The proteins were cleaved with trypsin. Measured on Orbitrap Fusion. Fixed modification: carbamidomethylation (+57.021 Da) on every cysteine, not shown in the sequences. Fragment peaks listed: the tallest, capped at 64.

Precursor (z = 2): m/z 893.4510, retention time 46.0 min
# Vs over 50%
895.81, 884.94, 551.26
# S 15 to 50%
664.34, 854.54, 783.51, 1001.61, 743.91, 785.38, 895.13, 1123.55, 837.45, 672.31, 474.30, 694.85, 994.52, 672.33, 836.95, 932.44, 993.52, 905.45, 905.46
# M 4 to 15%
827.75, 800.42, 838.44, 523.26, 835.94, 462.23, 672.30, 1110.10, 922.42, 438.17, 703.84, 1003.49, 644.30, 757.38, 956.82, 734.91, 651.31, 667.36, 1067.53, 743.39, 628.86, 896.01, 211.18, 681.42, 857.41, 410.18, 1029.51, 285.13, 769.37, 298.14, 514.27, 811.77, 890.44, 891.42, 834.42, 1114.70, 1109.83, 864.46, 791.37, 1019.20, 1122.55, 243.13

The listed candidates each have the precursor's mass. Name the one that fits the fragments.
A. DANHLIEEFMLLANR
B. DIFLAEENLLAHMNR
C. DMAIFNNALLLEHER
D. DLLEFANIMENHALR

A fits best.

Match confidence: very high, 99%
Fragment matches: a(4) 410.18, b(4) 438.17, a(5) 523.26, b(5) 551.26, b(6) 664.34, y(12)(2+) 743.39, y(13)(2+) 800.42, y(14)(2+) 835.94, y(7) 864.46, precursor-17(2+) 884.94, b(8) 922.42, y(8) 993.52, y(8) iso1 994.52, y(9) 1122.55